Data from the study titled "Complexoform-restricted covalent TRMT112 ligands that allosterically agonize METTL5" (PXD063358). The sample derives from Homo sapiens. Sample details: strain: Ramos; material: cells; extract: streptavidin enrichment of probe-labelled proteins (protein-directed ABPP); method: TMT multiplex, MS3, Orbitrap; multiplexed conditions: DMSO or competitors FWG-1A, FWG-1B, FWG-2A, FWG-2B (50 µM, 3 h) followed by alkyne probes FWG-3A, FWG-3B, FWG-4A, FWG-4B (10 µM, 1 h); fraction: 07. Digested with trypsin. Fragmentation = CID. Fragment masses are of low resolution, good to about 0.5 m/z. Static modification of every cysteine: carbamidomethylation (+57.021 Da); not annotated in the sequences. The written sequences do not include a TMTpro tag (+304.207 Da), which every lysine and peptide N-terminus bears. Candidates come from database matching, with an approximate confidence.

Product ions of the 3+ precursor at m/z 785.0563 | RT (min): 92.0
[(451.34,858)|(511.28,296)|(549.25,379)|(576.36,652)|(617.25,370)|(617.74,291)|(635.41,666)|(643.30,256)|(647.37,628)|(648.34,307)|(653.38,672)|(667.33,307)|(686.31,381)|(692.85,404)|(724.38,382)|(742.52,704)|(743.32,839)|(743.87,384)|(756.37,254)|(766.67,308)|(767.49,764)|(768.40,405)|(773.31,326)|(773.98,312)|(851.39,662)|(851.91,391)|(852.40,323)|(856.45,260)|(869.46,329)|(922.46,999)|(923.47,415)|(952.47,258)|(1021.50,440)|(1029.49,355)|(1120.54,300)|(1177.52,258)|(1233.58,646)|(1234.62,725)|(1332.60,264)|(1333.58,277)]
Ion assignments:
y4 549.25
y5 686.31
y8 1029.49
y10 1233.58
y10²⁺ 617.74
y11 1332.60
y13²⁺ 773.98
b3 576.36
b4 647.37
b6 922.46
b7 1021.50
b7²⁺ 511.28
b8 1120.54
b9 1177.52
b4 iso1 648.34
b6 iso1 923.47
y11 iso1 1333.58
Peptide call: SLAACDVVGFDLDHTLCR (0.99)
Mods: only the fixed ones | Formula: C94[13C]7H162N26[15N]2O32S2 | Precursor mass error: -2.4 ppm | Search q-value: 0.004 | Taxon: Homo sapiens | Cleavage: one end was not made by the enzyme | Order not fixed by the main ion series: S1-A3, D11-D13, T15-R18